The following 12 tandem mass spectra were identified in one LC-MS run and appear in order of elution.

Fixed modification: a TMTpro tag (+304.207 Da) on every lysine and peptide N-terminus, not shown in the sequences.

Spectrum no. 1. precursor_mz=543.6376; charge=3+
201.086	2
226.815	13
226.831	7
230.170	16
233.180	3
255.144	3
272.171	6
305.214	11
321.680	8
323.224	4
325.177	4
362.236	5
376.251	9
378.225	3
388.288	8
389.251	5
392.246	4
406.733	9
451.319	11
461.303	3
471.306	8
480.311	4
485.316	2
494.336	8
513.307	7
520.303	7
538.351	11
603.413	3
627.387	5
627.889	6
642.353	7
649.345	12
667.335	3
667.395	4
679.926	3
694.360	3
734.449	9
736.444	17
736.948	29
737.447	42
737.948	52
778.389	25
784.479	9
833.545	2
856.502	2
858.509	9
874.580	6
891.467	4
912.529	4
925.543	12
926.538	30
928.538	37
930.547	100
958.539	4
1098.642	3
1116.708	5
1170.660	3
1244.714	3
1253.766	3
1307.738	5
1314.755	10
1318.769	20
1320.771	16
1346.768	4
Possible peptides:
#1 SQEEIAESK (probable, 90%)
Monoisotopic mass: 1627.8914 Da
Precursor mass error: -0.3 ppm
Intensity explained: 13%
What each peak is: y1 (451.319), y2 (538.351), y3 (667.395), b1 (392.246), b2 (520.303), b3 (649.345), b4 (778.389), b5 (891.467), whole tag (305.214)

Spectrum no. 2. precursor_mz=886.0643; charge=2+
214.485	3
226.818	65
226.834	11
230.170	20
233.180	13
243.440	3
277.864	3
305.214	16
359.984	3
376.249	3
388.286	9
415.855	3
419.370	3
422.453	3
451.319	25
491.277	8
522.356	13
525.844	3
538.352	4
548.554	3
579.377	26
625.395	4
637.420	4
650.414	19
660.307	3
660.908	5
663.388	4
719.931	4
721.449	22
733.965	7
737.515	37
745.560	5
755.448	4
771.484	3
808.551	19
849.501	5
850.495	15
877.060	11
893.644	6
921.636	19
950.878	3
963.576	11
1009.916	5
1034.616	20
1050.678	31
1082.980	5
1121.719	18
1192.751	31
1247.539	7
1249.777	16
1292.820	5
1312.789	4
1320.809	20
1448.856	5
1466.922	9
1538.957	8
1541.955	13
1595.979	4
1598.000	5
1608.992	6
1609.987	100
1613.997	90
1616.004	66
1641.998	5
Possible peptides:
#1 KALEAAGAK (secure, 99%)
Monoisotopic mass: 1770.1185 Da
Precursor mass error: -2.5 ppm
Intensity explained: 43%
What each peak is: y1 (451.319), y2 (522.356), y3 (579.377), y4 (650.414), y5 (721.449), y6 (850.495), y7 (963.576), y8 (1034.616), b1 (737.515), b2 (808.551), b3 (921.636), b4 (1050.678), b4^2+ (525.844), b5 (1121.719), b6 (1192.751), b7 (1249.777), b7^2+ (625.395), b8 (1320.809), b8^2+ (660.908), a3 (893.644), a8 (1292.820), prec-H2O^2+ (877.060), whole tag (305.214)

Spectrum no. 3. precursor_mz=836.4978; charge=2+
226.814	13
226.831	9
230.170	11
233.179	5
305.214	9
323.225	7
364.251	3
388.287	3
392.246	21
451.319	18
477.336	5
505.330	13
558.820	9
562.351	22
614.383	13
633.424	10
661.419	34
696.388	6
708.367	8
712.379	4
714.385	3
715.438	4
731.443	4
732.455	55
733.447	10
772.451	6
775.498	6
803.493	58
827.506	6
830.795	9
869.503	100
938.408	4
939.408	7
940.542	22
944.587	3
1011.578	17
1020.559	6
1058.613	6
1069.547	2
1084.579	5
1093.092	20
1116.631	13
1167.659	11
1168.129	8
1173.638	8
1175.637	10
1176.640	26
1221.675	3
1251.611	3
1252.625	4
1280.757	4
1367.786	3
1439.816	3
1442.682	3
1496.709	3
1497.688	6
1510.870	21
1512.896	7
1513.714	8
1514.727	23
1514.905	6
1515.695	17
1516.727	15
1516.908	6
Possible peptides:
#1 SLGVAAPGTYK (secure, 99%)
Monoisotopic mass: 1670.9853 Da
Precursor mass error: -2.5 ppm
Intensity explained: 55%
What each peak is: y1 (451.319), y2 (614.383), y4 (772.451), y5 (869.503), y6 (940.542), y7 (1011.578), y9 (1167.659), y10 (1280.757), b1 (392.246), b2 (505.330), b3 (562.351), b4 (661.419), b5 (732.455), b6 (803.493), b9 (1058.613), b10 (1221.675), a1 (364.251), a2 (477.336), a4 (633.424), a6 (775.498), whole tag (305.214)

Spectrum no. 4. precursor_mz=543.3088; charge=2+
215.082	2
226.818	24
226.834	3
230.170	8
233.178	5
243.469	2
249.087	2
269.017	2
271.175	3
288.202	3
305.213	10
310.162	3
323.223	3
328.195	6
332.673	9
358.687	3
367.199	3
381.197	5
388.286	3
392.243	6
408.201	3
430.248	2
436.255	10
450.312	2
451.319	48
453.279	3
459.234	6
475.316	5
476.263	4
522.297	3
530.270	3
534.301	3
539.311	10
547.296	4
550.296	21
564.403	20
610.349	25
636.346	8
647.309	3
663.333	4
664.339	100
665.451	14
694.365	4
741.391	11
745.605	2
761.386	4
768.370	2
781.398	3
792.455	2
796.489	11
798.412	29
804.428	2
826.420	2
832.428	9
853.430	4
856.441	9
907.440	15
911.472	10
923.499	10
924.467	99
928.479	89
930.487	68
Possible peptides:
#1 SFAMGLR (probable, 90%)
Monoisotopic mass: 1084.6024 Da
Precursor mass error: +0.6 ppm
Intensity explained: 16%
What each peak is: y2 (288.202), y4 (476.263), y5 (547.296), y6 (694.365), b1 (392.243), b2 (539.311), b3 (610.349), b4 (741.391), b5 (798.412), y2-NH3 (271.175), y3-NH3 (328.195), y4-NH3 (459.234), y5-NH3 (530.270), prec-H2O^2+ (534.301), whole tag (305.213)

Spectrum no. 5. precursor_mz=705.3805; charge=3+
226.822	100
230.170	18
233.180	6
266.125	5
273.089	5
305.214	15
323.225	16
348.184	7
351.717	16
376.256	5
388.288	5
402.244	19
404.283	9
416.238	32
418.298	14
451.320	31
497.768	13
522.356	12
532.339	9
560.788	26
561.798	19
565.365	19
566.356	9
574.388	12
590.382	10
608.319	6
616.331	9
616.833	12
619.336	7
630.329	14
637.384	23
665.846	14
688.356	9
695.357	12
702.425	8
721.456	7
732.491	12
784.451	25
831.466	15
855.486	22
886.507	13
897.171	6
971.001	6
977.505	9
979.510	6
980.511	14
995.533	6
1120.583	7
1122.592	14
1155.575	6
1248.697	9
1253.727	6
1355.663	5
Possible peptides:
#1 LFHEYQHAFADK (secure, 99%)
Monoisotopic mass: 2113.1242 Da
Precursor mass error: -2.1 ppm
Intensity explained: 40%
What each peak is: y1 (451.320), y3 (637.384), y4 (784.451), y5 (855.486), b1 (418.298), b2 (565.365), b3 (702.425), b3^2+ (351.717), b4 (831.466), b4^2+ (416.238), b5^2+ (497.768), b6 (1122.592), b6^2+ (561.798), b7^2+ (630.329), b8^2+ (665.846), whole tag (305.214)

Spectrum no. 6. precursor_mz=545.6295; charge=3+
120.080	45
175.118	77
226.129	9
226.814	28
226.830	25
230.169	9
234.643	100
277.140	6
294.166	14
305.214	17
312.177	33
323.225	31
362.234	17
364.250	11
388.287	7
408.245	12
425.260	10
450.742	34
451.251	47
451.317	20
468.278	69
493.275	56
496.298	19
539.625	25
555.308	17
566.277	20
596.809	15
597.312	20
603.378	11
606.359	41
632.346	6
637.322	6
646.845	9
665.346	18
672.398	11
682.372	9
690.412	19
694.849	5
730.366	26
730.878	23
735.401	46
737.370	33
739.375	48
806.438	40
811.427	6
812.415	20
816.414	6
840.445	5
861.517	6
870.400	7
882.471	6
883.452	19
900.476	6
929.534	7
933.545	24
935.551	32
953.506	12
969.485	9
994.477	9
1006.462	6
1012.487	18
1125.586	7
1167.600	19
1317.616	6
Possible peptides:
#1 GMLEAFVDHRR (secure, 99%)
Monoisotopic mass: 1633.8683 Da
Precursor mass error: -1.0 ppm
Intensity explained: 60%
What each peak is: y1 (175.118), y3 (468.278), y3^2+ (234.643), y5 (682.372), y7 (900.476), y7^2+ (450.742), y10^2+ (637.322), b1 (362.234), b2 (493.275), b3 (606.359), b4 (735.401), b5 (806.438), b6 (953.506), b8 (1167.600), b10^2+ (730.878), y3-NH3 (451.251), y3-NH3^2+ (226.129), y4-NH3 (566.277), y5-NH3 (665.346), y6-H2O (811.427), y6-NH3 (812.415), y7-H2O (882.471), y7-NH3 (883.452), y8-NH3 (1012.487), y9-NH3 (1125.586), prec-H2O^3+ (539.625), internal-HR (294.166), imm(F) (120.080), whole tag (305.214)

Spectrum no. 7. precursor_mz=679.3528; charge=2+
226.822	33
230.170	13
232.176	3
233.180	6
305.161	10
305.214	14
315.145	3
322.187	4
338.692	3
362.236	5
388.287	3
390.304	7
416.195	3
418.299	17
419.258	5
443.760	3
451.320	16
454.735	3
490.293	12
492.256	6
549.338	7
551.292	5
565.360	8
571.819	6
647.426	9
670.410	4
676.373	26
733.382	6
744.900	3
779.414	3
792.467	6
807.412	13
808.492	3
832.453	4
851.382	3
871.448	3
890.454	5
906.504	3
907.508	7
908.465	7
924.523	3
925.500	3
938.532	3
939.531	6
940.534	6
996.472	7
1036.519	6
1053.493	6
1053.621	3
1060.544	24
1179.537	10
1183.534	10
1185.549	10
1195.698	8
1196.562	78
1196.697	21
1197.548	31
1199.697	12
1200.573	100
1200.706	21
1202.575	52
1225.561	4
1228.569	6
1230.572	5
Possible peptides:
#1 GGAWMTQFR (probable, 90%)
Monoisotopic mass: 1356.6933 Da
Precursor mass error: -1.7 ppm
Intensity explained: 17%
What each peak is: y2 (322.187), y4 (551.292), y8 (996.472), b1 (362.236), b2 (419.258), b3 (490.293), b4 (676.373), b5 (807.412), b6 (908.465), b7 (1036.519), y2-NH3 (305.161), y6-NH3 (851.382), b6-H2O (890.454), a5 (779.414), whole tag (305.214)

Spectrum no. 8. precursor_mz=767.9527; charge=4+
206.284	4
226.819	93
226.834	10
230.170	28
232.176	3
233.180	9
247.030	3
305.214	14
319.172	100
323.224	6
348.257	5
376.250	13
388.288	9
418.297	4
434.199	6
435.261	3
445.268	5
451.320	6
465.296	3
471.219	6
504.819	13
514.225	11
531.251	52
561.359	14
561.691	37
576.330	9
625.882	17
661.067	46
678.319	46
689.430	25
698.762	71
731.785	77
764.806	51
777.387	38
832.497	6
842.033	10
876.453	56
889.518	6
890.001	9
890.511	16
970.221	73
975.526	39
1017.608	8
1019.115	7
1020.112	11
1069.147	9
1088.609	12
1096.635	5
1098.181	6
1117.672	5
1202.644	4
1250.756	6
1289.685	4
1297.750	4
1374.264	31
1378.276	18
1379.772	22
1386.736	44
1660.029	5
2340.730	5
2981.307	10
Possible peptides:
#1 AAEKIEKPSNIVVVFPDSGR (secure, 99%)
Monoisotopic mass: 3067.7852 Da
Precursor mass error: -1.1 ppm
Intensity explained: 62%
What each peak is: y3 (319.172), y4 (434.199), y5 (531.251), y6 (678.319), y7 (777.387), y8 (876.453), y9 (975.526), y10 (1088.609), y11 (1202.644), y12 (1289.685), y13 (1386.736), b1 (376.250), b3 (576.330), b4^2+ (504.819), b5^2+ (561.359), b6 (1250.756), b6^2+ (625.882), b7^2+ (842.033), b7^3+ (561.691), b10^3+ (661.067), b11^3+ (698.762), b12^3+ (731.785), b13^3+ (764.806), y5-NH3 (514.225), a1 (348.257), whole tag (305.214)

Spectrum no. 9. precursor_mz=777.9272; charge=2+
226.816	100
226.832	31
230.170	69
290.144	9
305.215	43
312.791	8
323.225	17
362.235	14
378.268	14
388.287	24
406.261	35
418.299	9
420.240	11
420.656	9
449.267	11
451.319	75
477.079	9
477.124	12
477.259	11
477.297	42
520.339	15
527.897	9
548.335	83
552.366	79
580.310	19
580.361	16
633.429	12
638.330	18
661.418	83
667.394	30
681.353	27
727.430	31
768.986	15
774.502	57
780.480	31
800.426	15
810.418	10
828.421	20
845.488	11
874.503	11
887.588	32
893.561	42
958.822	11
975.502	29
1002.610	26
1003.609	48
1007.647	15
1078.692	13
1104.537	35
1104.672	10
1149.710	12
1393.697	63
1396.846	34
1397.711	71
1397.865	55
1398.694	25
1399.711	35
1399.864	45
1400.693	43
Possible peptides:
#1 GSMTFFEK (secure, 99%)
Monoisotopic mass: 1553.8409 Da
Precursor mass error: -0.7 ppm
Intensity explained: 20%
What each peak is: y1 (451.319), y2 (580.361), y3 (727.430), y4 (874.503), b1 (362.235), b2 (449.267), b3 (580.310), b4 (681.353), b5 (828.421), b6 (975.502), b7 (1104.537), b5-H2O (810.418), a5 (800.426), whole tag (305.215)
Likely interfering peptide: TAAILLDTK (2+, m/z 777.49): b2 (477.297), b3 (548.335), y2 (552.366), b4 (661.418), y3 (667.394), b5 (774.502), y4 (780.480), b6 (887.588), y5 (893.561), b7 (1002.610)

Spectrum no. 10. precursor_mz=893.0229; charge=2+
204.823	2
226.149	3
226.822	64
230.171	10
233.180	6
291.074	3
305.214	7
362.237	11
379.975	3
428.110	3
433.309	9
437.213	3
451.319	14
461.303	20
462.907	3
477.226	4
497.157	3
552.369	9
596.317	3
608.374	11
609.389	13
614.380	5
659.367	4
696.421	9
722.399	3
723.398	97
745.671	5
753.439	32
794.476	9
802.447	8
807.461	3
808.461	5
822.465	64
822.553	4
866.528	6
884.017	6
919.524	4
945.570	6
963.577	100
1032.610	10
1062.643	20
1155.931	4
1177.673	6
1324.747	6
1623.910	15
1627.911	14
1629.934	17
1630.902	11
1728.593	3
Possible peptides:
#1 GVFDVPIGSGTK (secure, 99%)
Monoisotopic mass: 1784.0329 Da
Precursor mass error: -0.9 ppm
Intensity explained: 69%
What each peak is: y1 (451.319), y2 (552.369), y3 (609.389), y4 (696.421), y5 (753.439), y6 (866.528), y7 (963.577), y8 (1062.643), y9 (1177.673), y10 (1324.747), b1 (362.237), b2 (461.303), b3 (608.374), b4 (723.398), b5 (822.465), b6 (919.524), b7 (1032.610), y7-H2O (945.570), a2 (433.309), a5 (794.476), prec-H2O^2+ (884.017), whole tag (305.214)

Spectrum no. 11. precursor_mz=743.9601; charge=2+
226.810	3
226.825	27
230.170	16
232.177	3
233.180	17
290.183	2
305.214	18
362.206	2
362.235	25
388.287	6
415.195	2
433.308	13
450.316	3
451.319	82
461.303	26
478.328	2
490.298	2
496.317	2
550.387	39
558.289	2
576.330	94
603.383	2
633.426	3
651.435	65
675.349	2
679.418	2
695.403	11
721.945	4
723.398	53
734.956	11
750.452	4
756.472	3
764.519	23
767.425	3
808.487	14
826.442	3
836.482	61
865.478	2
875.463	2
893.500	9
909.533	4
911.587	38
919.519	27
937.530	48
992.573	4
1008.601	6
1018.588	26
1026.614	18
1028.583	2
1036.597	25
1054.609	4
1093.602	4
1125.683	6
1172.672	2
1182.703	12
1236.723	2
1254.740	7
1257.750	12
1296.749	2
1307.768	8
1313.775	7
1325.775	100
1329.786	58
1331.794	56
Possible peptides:
#1 GVDFLTVK (secure, 99%)
Monoisotopic mass: 1485.9052 Da
Precursor mass error: +0.3 ppm
Intensity explained: 65%
What each peak is: y1 (451.319), y2 (550.387), y3 (651.435), y4 (764.519), y5 (911.587), y6 (1026.614), y7 (1125.683), b1 (362.235), b2 (461.303), b3 (576.330), b4 (723.398), b5 (836.482), b6 (937.530), b7 (1036.597), y3-H2O (633.426), y6-H2O (1008.601), b6-H2O (919.519), b7-H2O (1018.588), a2 (433.308), a4 (695.403), a5 (808.487), a6 (909.533), prec-H2O^2+ (734.956), internal-FLT (362.206), whole tag (305.214)

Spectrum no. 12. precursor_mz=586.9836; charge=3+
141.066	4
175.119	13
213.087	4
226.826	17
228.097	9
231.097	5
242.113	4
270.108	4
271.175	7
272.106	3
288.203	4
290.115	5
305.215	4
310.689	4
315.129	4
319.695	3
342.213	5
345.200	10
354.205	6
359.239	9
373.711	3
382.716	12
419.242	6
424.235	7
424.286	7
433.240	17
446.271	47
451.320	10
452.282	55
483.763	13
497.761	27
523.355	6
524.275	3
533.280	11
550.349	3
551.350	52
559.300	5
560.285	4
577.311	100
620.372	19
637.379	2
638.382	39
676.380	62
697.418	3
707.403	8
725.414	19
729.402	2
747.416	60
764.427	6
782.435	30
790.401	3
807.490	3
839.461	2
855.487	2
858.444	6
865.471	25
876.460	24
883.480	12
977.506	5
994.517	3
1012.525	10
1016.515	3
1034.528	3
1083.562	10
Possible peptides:
#1 FVSSGTEAVMSALR (secure, 99%)
Monoisotopic mass: 1757.9307 Da
Precursor mass error: -1.0 ppm
Intensity explained: 78%
What each peak is: y1 (175.119), y2 (288.203), y3 (359.239), y4 (446.271), y5 (577.311), y6 (676.380), y7 (747.416), y8 (876.460), y9 (977.506), y10 (1034.528), b1 (452.282), b2 (551.350), b3 (638.382), b4 (725.414), b5 (782.435), b6 (883.480), b7 (1012.525), b8 (1083.562), y2-NH3 (271.175), y3-NH3 (342.213), y5-H2O (559.300), y5-NH3 (560.285), y7-H2O (729.402), y8-H2O (858.444), y10-H2O (1016.515), b3-H2O (620.372), b4-H2O (707.403), b5-H2O (764.427), b6-H2O (865.471), b7-H2O (994.517), a1 (424.286), a2 (523.355), a4 (697.418), a6 (855.487), internal-TE-H2O (213.087), internal-TE (231.097), internal-MSA-H2O (272.106), internal-MSA (290.115), whole tag (305.215)

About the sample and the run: In terms of species, the sample is from Bdellovibrio bacteriovorus HD100. The sample: strain: HD100 and K-12 MG1655; material: cell pellet; genotype: wild type; medium: Ca/HEPES buffer. Digest: trypsin. Spectrometer: Orbitrap Fusion Lumos.